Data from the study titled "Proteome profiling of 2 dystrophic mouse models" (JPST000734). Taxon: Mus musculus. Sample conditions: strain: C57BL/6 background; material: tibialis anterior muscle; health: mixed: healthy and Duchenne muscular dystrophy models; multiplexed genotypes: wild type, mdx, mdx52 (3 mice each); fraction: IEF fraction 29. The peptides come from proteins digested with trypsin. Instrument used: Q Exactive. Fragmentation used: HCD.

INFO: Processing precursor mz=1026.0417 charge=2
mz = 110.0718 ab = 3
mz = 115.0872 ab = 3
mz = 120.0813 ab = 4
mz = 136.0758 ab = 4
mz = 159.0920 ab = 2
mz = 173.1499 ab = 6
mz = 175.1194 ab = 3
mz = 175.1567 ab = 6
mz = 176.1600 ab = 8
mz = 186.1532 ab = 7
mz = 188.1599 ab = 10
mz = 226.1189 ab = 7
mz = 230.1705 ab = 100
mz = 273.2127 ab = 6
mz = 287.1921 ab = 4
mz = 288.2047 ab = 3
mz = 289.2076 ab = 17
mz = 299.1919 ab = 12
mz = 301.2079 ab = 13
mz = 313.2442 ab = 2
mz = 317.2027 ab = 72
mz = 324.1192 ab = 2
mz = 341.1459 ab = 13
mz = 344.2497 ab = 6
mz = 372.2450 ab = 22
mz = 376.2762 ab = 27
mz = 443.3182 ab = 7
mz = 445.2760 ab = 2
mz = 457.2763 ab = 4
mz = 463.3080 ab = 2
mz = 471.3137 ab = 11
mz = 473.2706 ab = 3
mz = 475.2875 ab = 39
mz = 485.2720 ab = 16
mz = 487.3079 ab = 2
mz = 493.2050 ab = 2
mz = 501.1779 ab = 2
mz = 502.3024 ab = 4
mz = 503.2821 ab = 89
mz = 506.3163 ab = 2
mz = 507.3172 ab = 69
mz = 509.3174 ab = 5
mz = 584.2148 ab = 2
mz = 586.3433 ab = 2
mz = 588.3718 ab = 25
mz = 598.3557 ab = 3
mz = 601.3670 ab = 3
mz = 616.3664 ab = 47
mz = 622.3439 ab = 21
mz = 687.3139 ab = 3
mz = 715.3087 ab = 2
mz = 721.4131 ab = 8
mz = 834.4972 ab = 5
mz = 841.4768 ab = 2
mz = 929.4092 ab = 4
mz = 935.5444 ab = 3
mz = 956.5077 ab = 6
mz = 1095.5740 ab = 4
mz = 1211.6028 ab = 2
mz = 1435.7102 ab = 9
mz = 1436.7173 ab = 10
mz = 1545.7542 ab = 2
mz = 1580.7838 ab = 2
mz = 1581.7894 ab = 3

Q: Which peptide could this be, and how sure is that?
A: (tmt)-SWLPQDC(cam)TLVDMK(tmt), probability 0.99

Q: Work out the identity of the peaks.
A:
- immonium W, 159.0920
- int. PQ, 226.1189
- whole tag, 230.1705
- a1, 289.2076
- b1, 317.2027
- int. PQD, 341.1459
- y1, 376.2762
- a2, 475.2875
- b2-H2O, 485.2720
- int. PQDC(cam), 501.1779
- b2, 503.2821
- y2, 507.3172
- a3, 588.3718
- b3-H2O, 598.3557
- b3, 616.3664
- y3, 622.3439
- int. PQDC(cam)TL, 715.3087
- y4, 721.4131
- y5, 834.4972
- b5, 841.4768
- y6, 935.5444
- b6, 956.5077
- y7, 1095.5740
- y10, 1435.7102
- y10 M+1, 1436.7173

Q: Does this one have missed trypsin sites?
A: No.

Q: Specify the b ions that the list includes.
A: b1, b2, b3, b5 and b6.